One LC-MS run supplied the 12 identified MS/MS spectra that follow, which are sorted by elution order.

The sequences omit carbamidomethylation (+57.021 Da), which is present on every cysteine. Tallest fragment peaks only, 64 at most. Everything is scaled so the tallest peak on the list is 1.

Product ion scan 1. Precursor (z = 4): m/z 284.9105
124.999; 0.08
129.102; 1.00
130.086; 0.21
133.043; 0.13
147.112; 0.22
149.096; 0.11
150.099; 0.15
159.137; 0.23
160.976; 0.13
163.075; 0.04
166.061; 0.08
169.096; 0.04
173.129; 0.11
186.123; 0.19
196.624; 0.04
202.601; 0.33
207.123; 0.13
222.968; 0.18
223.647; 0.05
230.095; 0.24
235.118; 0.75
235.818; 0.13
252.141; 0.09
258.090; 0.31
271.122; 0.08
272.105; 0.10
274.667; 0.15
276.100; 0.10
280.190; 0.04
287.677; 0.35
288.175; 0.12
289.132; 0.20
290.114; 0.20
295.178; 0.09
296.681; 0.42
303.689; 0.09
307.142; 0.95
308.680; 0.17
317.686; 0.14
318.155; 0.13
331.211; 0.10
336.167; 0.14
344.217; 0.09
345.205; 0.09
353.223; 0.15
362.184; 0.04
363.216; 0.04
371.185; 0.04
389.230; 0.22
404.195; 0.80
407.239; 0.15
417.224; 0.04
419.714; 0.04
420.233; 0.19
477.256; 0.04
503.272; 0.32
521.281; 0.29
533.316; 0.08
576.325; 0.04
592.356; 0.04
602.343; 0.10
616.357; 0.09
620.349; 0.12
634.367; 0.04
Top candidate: IGKPHTVPCK
Conf.: almost certain, 99%
Elemental formula: C50H85N15O13S
Cleavages seen: 7 of 9
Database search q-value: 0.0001
Order not shown by the fragments: I1-K3
Annotated peaks: 129.102 = y1-H2O; 130.086 = y1-NH3; 133.043 = imm(C(cam)); 147.112 = y1; 202.601 = y3 2+; 289.132 = y2-H2O; 290.114 = y2-NH3; 307.142 = y2; 308.680 = b6-H2O 2+; 317.686 = b6 2+; 318.155 = int. PHT-H2O; 336.167 = int. PHT; 362.184 = y6-H2O 2+; 363.216 = int. KPH; 371.185 = y6 2+; 404.195 = y3; 419.714 = y7 2+; 420.233 = int. GKPH; 533.316 = b5; 616.357 = b6-H2O; 634.367 = b6

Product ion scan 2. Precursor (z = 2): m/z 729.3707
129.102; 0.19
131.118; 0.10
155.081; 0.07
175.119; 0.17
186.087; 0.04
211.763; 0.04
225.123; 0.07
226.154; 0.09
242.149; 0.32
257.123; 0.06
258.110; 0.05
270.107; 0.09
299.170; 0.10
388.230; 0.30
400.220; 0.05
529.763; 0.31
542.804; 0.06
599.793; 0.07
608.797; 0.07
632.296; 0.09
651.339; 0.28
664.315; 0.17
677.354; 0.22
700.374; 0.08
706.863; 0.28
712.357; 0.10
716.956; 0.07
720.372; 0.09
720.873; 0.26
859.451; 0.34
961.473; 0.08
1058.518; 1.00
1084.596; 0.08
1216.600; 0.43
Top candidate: LQGTPSNKEDAAAR
Conf.: almost certain, 99%
Elemental formula: C59H100N20O23
Cleavages seen: 7 of 13
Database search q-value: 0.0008
Order not shown by the fragments: L1-Q2, S6-K8, E9-D10
Annotated peaks: 175.119 = y1; 186.087 = int. QG; 225.123 = b2-NH3; 242.149 = b2; 258.110 = int. DAA; 299.170 = b3; 388.230 = y4; 400.220 = b4; 529.763 = y10 2+; 599.793 = y12-H2O 2+; 608.797 = y12 2+; 632.296 = y6; 664.315 = y13-NH3 2+; 961.473 = y9; 1058.518 = y10

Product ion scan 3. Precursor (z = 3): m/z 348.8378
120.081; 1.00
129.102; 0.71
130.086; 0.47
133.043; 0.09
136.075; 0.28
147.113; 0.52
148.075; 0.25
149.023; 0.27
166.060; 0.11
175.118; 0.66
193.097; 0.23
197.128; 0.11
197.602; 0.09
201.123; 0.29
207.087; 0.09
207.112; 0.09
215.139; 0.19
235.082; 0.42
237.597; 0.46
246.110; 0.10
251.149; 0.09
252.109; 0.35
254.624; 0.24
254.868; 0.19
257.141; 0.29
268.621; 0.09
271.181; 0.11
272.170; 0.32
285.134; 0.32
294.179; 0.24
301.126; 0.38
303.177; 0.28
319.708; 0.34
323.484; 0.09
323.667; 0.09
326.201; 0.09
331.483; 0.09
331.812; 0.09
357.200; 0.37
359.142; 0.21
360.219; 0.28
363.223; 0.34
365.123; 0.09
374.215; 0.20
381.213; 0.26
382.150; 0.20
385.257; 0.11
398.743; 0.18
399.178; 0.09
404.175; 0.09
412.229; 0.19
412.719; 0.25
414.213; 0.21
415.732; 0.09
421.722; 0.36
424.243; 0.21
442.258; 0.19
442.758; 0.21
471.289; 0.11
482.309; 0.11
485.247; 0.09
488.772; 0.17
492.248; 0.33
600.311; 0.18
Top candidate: NHFHQSFK
Conf.: almost certain, 99%
Elemental formula: C48H65N15O12
Cleavages seen: 6 of 7
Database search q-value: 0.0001
Order not shown by the fragments: N1-H2
Annotated peaks: 120.081 = imm(F); 129.102 = y1-H2O; 130.086 = y1-NH3; 147.113 = y1; 235.082 = b2-NH3; 252.109 = b2; 268.621 = b4 2+; 294.179 = y2; 323.667 = y5 2+; 381.213 = y3; 382.150 = b3-NH3; 399.178 = b3; 492.248 = y4-NH3

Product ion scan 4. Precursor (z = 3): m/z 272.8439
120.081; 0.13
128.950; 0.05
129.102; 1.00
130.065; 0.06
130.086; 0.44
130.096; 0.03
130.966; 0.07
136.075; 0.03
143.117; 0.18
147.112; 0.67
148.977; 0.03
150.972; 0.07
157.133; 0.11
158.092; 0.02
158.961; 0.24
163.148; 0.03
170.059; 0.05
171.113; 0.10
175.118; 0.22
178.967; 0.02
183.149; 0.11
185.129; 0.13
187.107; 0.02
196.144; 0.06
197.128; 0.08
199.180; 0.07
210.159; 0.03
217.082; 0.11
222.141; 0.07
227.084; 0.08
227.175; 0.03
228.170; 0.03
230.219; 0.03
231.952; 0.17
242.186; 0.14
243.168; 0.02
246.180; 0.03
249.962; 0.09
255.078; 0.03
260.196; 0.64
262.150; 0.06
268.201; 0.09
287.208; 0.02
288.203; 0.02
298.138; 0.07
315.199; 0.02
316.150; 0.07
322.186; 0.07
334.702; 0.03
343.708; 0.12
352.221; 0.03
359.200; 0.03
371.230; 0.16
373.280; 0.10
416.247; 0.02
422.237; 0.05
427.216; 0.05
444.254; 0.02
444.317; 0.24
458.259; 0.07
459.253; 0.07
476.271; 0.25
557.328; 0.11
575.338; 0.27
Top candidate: LKVSELK
Conf.: highly likely, 90%
Elemental formula: C37H69N9O11
Cleavages seen: 5 of 6
Order not shown by the fragments: S4-E5
Annotated peaks: 129.102 = y1-H2O; 130.086 = y1-NH3; 147.112 = y1; 242.186 = b2; 243.168 = y2-NH3; 260.196 = y2; 298.138 = int. VSE-H2O; 315.199 = int. KVS; 316.150 = int. VSE; 343.708 = y6-NH3 2+; 352.221 = y6 2+; 371.230 = y3-H2O; 458.259 = y4-H2O; 476.271 = y4; 557.328 = b5; 575.338 = y5

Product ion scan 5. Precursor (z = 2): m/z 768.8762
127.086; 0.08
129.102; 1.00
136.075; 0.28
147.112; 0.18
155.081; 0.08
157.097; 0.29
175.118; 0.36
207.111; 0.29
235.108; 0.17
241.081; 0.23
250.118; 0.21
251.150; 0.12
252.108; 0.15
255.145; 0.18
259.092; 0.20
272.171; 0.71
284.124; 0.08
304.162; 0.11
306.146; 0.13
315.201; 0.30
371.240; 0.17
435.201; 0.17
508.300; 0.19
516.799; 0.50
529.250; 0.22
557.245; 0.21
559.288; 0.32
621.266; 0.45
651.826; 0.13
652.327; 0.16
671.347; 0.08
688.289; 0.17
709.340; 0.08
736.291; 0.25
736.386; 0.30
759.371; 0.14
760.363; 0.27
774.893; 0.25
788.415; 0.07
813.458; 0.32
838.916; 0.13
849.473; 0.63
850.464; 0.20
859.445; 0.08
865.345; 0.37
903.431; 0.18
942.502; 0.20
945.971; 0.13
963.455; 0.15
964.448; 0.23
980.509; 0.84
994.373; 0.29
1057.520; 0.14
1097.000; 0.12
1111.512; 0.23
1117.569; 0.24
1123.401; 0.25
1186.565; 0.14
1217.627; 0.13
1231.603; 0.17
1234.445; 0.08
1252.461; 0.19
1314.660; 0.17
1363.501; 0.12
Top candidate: AYANHMINNHVPR
Conf.: almost certain, 99%
Elemental formula: C66H101N23O18S
Cleavages seen: 10 of 12
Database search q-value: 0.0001
Order not shown by the fragments: A1-Y2
Annotated peaks: 136.075 = imm(Y); 175.118 = y1; 207.111 = a2; 235.108 = b2; 255.145 = y2-NH3; 272.171 = y2; 306.146 = b3; 371.240 = y3; 508.300 = y4; 529.250 = a5; 557.245 = b5; 559.288 = y9 2+; 651.826 = y11 2+; 652.327 = y11 2+ isotope; 688.289 = b6; 736.386 = y6; 760.363 = prec-NH3 2+; 849.473 = y7; 980.509 = y8; 1117.569 = y9; 1231.603 = y10
Further peaks fit a co-eluting peptide: GVEEEEEDGEMRE, 2+, precursor 769.30. Ions: 157.097 = b2; 304.162 = y2; 435.201 = y3; 621.266 = y5; 736.291 = y6; 994.373 = y8; 1234.445 = b11; 1252.461 = y10

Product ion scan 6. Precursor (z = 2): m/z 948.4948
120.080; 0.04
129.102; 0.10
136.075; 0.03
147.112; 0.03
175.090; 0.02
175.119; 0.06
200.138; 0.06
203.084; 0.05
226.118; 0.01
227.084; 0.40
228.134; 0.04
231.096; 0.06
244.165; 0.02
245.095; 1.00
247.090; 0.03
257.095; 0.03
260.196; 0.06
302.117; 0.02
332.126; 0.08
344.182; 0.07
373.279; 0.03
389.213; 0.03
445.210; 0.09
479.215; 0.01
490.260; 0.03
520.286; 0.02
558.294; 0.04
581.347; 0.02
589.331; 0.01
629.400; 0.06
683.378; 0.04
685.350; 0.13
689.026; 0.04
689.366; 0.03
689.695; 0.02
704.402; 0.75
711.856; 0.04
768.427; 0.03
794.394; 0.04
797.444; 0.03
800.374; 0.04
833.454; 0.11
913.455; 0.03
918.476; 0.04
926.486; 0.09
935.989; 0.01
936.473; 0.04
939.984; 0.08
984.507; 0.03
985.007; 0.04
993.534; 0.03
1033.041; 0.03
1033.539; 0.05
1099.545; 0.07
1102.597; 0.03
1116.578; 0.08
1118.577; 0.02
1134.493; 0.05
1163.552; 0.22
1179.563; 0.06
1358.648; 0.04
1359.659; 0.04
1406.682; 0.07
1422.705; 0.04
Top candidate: TELLPSRPHAPCPPAPR
Conf.: highly likely, 90%
Elemental formula: C83H134N26O23S
Cleavages seen: 5 of 16
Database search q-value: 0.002
Order not shown by the fragments: T1-E2, L4-R7, P8-A10, P11-P16
Annotated peaks: 175.119 = y1; 231.096 = b2; 344.182 = b3; 520.286 = y5-NH3; 711.856 = y13-NH3 2+; 794.394 = y7; 797.444 = b7; 833.454 = y15 2+; 939.984 = prec-NH3 2+; 1099.545 = y10; 1102.597 = b10; 1422.705 = y13-NH3

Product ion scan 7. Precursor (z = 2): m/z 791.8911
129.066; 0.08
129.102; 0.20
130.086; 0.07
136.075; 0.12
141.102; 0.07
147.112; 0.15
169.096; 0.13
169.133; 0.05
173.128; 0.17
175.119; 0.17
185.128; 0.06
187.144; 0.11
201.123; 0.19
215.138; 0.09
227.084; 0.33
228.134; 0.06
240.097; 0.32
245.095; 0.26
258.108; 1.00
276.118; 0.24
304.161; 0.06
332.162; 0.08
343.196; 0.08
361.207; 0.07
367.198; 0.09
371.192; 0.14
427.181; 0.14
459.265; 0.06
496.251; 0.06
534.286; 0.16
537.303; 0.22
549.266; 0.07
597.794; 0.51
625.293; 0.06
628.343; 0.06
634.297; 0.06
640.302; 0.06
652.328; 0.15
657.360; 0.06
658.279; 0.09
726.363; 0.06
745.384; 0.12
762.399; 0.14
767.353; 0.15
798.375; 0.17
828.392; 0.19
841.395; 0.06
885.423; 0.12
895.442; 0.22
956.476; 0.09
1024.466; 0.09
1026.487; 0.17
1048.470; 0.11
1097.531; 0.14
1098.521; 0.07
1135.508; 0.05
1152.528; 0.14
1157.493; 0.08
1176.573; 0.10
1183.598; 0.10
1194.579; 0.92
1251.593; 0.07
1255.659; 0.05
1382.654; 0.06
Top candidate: SSTIPAMKDDGIGYK
Conf.: almost certain, 99%
Elemental formula: C68H111N17O24S
Cleavages seen: 10 of 14
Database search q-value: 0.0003
Order not shown by the fragments: S1-T3, G11-I12, G13-Y14
Annotated peaks: 129.102 = y1-H2O; 130.086 = y1-NH3; 136.075 = imm(Y); 141.102 = int. PA-CO; 147.112 = y1; 169.096 = int. PA; 187.144 = int. TI-CO; 215.138 = int. TI; 228.134 = int. GIG; 258.108 = b3-H2O; 276.118 = b3; 367.198 = y3; 371.192 = b4-H2O; 537.303 = y5; 549.266 = y10 2+; 597.794 = y11 2+; 652.328 = y6; 767.353 = y7; 895.442 = y8; 1026.487 = y9; 1097.531 = y10; 1176.573 = y11-H2O; 1194.579 = y11

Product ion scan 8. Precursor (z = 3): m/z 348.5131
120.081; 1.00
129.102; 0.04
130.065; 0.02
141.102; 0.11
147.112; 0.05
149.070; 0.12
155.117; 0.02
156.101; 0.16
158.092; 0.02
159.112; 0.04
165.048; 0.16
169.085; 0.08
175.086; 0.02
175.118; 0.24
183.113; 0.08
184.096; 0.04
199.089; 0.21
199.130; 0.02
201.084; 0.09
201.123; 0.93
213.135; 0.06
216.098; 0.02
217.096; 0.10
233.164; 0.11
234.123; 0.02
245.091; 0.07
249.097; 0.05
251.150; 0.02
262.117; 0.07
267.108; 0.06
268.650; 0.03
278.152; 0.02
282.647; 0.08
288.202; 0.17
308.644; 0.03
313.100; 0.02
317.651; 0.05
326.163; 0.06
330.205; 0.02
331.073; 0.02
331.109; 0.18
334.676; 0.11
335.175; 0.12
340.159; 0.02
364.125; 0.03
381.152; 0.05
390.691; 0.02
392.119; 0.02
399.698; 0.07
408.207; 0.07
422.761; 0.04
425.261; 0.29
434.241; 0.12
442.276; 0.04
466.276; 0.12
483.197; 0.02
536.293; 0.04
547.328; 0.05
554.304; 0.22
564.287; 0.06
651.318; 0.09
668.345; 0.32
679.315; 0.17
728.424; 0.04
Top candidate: DIFNEHLR
Conf.: almost certain, 99%
Elemental formula: C46H70N14O14
Cleavages seen: 6 of 7
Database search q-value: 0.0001
Order not shown by the fragments: D1-I2
Annotated peaks: 120.081 = imm(F); 158.092 = y1-NH3; 175.118 = y1; 201.123 = a2; 213.135 = y3 2+; 234.123 = int. FN-CO; 249.097 = int. EH-H2O; 251.150 = int. HL; 262.117 = int. FN; 267.108 = int. EH; 268.650 = y4-H2O 2+; 288.202 = y2; 326.163 = y5-NH3 2+; 334.676 = y5 2+; 381.152 = int. NEH; 399.698 = y6-NH3 2+; 408.207 = y6 2+; 425.261 = y3; 536.293 = y4-H2O; 554.304 = y4; 651.318 = y5-NH3; 668.345 = y5

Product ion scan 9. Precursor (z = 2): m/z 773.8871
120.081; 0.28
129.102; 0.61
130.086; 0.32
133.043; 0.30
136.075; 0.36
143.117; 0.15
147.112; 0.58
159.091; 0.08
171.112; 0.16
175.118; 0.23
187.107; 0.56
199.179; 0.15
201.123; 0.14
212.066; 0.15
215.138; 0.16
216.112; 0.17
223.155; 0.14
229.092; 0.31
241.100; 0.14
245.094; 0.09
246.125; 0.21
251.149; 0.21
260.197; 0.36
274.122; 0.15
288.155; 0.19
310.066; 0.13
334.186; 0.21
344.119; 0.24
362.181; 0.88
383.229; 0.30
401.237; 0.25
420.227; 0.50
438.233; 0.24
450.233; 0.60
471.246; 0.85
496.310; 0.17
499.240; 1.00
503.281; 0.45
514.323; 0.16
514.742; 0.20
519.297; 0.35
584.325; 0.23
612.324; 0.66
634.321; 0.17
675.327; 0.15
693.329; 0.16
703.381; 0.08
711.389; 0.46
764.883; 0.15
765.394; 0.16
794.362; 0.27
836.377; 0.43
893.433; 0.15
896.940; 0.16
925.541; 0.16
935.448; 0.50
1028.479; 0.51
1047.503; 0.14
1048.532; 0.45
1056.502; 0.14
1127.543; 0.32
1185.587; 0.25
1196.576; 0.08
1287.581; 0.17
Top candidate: [Gln->pyro-Glu]-QLHHLVSDDVCLK
Conf.: almost certain, 99%
Elemental formula: C67H107N19O21S
Cleavages seen: 9 of 12
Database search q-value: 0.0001
Order not shown by the fragments: Q1-H3, S7-D8
Annotated peaks: 129.102 = y1-H2O; 130.086 = y1-NH3; 133.043 = imm(C(cam)); 147.112 = y1; 187.107 = int. VS; 223.155 = int. LH-CO; 246.125 = int. CL-CO; 251.149 = int. LH; 260.197 = y2; 274.122 = int. CL; 334.186 = a3; 362.181 = b3; 420.227 = y3; 471.246 = a4; 499.240 = b4; 514.742 = b9 2+; 519.297 = y4; 584.325 = a5; 612.324 = b5; 634.321 = y5; 711.389 = b6; 764.883 = prec-H2O 2+; 836.377 = y7; 935.448 = y8; 1028.479 = b9; 1048.532 = y9; 1127.543 = b10; 1185.587 = y10; 1287.581 = b11

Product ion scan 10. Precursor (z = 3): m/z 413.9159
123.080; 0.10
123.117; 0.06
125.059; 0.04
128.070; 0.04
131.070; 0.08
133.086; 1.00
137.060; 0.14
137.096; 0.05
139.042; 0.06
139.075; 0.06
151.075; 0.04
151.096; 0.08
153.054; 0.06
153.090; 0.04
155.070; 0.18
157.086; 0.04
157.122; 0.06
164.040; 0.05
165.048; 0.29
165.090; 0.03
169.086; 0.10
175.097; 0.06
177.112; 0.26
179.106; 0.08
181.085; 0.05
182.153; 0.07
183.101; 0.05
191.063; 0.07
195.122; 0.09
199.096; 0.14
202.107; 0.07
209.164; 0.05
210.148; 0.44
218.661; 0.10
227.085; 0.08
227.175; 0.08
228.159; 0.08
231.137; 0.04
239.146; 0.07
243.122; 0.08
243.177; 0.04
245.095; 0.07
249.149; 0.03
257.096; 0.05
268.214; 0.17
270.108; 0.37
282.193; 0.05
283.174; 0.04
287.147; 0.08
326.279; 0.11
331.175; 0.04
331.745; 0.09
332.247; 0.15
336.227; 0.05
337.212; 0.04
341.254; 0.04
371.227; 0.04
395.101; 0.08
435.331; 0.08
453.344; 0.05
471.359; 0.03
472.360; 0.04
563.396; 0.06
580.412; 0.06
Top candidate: LLLIDWPELK
Conf.: highly likely, 85%
Elemental formula: C61H98N12O15
Cleavages seen: 3 of 9
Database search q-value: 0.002
Order not shown by the fragments: D5-P7, E8-K10
Annotated peaks: 195.122 = y3 2+; 209.164 = b2-H2O; 227.175 = b2; 371.227 = y3-H2O; 435.331 = b4-H2O; 453.344 = b4

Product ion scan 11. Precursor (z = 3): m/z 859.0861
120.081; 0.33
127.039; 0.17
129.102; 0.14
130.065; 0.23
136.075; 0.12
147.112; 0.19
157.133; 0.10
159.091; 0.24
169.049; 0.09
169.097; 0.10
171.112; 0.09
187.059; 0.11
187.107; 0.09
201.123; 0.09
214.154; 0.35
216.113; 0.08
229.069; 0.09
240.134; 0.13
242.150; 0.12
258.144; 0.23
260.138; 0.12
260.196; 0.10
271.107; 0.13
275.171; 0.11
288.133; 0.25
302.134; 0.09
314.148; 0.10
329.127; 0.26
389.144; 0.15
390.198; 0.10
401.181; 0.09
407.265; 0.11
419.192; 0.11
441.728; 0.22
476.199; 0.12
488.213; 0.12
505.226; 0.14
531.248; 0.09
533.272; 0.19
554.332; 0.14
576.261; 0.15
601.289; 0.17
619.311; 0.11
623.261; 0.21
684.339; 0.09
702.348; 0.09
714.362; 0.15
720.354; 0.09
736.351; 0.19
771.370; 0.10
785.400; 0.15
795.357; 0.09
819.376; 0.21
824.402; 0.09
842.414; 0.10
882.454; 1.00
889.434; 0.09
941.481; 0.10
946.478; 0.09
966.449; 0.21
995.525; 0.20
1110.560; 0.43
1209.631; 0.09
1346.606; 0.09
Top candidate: WTPSFSSITSANSVDLPACFFLK
Conf.: almost certain, 99%
Elemental formula: C119H175N27O35S
Cleavages seen: 10 of 22
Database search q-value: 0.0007
Order not shown by the fragments: W1-T2, P3-S13, D15-L16
Annotated peaks: 120.081 = imm(F); 129.102 = y1-H2O; 147.112 = y1; 159.091 = imm(W); 260.138 = a2; 260.196 = y2; 288.133 = b2; 302.134 = int. SVD; 329.127 = int. PAC; 407.265 = y3; 419.192 = int. PSFS; 441.728 = y7 2+; 476.199 = int. PACF; 554.332 = y4; 619.311 = int. PSFSSI; 623.261 = int. PACFF; 714.362 = y5; 736.351 = int. PACFFL; 785.400 = y6; 882.454 = y7; 1110.560 = y9; 1209.631 = y10

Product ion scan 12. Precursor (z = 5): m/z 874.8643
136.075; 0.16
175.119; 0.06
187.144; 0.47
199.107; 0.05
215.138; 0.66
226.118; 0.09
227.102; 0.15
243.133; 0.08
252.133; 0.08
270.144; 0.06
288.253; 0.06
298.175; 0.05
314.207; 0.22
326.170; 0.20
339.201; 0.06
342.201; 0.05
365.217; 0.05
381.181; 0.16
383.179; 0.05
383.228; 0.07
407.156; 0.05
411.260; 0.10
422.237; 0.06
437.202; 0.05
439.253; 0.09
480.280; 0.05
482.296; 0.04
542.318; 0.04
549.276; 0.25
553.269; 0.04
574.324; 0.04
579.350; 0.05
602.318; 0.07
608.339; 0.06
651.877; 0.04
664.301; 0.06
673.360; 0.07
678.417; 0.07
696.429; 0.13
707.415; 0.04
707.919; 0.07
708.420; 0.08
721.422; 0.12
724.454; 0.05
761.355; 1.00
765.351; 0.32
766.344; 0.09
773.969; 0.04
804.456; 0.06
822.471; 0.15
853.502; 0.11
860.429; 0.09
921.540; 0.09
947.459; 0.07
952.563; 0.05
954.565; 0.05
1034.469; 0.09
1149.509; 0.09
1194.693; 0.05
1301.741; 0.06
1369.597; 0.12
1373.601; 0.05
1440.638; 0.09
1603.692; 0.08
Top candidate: TIVPATLPQLTPTLVSLLEVIEPEVLYAGYDSSVPDSTWR
Conf.: highly likely, 90%
Elemental formula: C201H317N45O63
Cleavages seen: 16 of 39
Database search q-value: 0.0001
Order not shown by the fragments: T1-I2, T6-L7, P8-Q9, L10-L26, G29-Y30, D31-S32, S37-W39
Annotated peaks: 136.075 = imm(Y); 175.119 = y1; 187.144 = a2; 199.107 = int. TP; 215.138 = b2; 226.118 = int. PQ; 227.102 = int. EP; 243.133 = int. LE; 252.133 = int. PAT-H2O; 270.144 = int. PAT; 314.207 = b3; 326.170 = int. PEV; 339.201 = int. LPQ; 342.201 = int. LEV; 381.181 = y6 2+; 383.228 = int. PATL; 407.156 = int. AGYD; 411.260 = b4; 439.253 = int. VIEP; 480.280 = int. PATLP; 482.296 = b5; 549.276 = y4; 602.318 = int. PEVLY; 608.339 = int. PATLPQ; 664.301 = y5; 678.417 = b7-H2O; 696.429 = b7; 761.355 = y6; 860.429 = y7; 921.540 = b9; 947.459 = y8; 1149.509 = y10; 1369.597 = y12; 1440.638 = y13; 1603.692 = y14

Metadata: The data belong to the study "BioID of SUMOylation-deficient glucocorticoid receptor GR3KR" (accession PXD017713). Derived from Homo sapiens. Sample conditions: strain: Flp-In 293 T-REx; material: cells; genotype: BirA*-GR3KR SUMOylation-deficient glucocorticoid receptor (K277,293,703R), tetracycline-inducible; treatment: dexamethasone; time: 6 h; extract: Strep-Tactin biotin pull-down. Proteins were proteolysed with trypsin. Tandem mass spectra were obtained on LTQ Orbitrap Elite by means of HCD fragmentation.